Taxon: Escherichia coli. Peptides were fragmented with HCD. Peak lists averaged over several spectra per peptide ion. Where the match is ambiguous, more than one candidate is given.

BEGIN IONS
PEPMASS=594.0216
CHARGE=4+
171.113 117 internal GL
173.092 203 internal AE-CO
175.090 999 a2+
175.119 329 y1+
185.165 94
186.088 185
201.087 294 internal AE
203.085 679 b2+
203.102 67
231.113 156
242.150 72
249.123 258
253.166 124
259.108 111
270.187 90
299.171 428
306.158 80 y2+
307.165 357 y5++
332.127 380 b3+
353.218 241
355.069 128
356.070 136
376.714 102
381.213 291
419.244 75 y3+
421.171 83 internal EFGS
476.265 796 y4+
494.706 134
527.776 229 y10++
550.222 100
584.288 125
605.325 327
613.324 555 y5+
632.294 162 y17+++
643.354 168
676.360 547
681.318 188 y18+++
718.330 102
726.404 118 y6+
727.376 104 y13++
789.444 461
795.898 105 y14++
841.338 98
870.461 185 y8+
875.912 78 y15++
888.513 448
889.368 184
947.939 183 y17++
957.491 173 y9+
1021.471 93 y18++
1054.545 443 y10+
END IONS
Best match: MAEFGSC(cam)HRNEPSGSLHGLMR, probability 0.99
PTMs: carbamidomethylation on C7
Intensity explained: 58%
Cleavages seen: 15 of 20
Protein match: Threonine--tRNA ligase (thrS, P0A8M3)
Protein positions: 355-375
Taxon: Escherichia coli
Stretches of unproven order: M1-A2, G5-S6, R9-E11, G14-S15